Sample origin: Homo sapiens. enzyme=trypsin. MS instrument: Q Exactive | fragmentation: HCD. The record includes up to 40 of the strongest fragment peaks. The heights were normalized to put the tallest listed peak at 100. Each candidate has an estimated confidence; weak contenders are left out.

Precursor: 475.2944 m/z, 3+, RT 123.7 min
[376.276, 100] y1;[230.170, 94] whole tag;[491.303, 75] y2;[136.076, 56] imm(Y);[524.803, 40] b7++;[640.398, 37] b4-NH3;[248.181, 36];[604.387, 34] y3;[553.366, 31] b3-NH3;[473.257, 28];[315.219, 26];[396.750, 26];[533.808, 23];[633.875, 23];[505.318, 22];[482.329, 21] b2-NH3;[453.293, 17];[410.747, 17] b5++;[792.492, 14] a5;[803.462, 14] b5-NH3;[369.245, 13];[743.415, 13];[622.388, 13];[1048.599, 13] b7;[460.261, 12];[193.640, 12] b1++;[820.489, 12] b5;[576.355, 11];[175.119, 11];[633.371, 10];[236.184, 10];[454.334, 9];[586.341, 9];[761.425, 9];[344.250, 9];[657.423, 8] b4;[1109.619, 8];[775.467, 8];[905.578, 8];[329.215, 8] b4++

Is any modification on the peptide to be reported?
Yes, the following: a TMT 6/10/11-plex tag on the N-terminus and a TMT 6/10/11-plex tag on K8.

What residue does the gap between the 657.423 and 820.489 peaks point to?
Gap 163.066: tyrosine (Y), residue mass 163.063.

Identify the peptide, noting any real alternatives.
* [TMT6plex]-RLASYLDK[TMT6plex], secure

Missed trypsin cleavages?
Number missed: 1, directly after R1.

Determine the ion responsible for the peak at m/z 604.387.
m/z 604.387, ion y3, the last 3 residues (LDK), charge 1+.

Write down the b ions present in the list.
b1, b4, b5 and b7.